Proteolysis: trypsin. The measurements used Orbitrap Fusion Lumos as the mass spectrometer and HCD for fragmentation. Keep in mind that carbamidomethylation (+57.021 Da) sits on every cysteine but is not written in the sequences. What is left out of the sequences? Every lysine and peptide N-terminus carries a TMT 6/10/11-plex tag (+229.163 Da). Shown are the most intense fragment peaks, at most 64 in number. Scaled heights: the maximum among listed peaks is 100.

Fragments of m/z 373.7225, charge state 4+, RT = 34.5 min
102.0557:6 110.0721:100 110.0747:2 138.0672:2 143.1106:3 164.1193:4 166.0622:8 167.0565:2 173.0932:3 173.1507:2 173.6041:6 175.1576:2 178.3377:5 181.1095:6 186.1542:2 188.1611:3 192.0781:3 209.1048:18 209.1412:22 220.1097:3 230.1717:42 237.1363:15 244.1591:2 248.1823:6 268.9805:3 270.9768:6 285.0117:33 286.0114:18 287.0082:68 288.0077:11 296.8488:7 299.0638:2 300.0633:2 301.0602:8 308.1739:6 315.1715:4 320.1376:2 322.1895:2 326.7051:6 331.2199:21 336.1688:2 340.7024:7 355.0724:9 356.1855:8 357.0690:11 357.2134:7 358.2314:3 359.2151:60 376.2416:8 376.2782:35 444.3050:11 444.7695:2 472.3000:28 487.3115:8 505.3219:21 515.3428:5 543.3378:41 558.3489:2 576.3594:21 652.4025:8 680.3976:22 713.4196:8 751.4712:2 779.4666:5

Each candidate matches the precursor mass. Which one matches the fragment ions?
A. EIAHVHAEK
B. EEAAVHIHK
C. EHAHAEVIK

The answer is A.

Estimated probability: 0.99
Fragment ions: 376.2782 y1 | 505.3219 y2 | 576.3594 y3 | 713.4196 y4 | 357.2134 y4++ | 359.2151 b1 | 472.3000 b2 | 543.3378 b3 | 680.3976 b4 | 340.7024 b4++ | 779.4666 b5 | 487.3115 y2-H2O | 244.1591 y2-H2O++ | 558.3489 y3-H2O | 331.2199 a1 | 444.3050 a2 | 515.3428 a3 | 652.4025 a4 | 751.4712 a5 | 181.1095 internal AH-CO | 209.1048 internal AH | 209.1412 internal HV-CO | 237.1363 internal HV | 308.1739 internal AHV | 322.1895 internal IAH | 102.0557 imm(E) | 110.0721 imm(H) | 230.1717 whole tag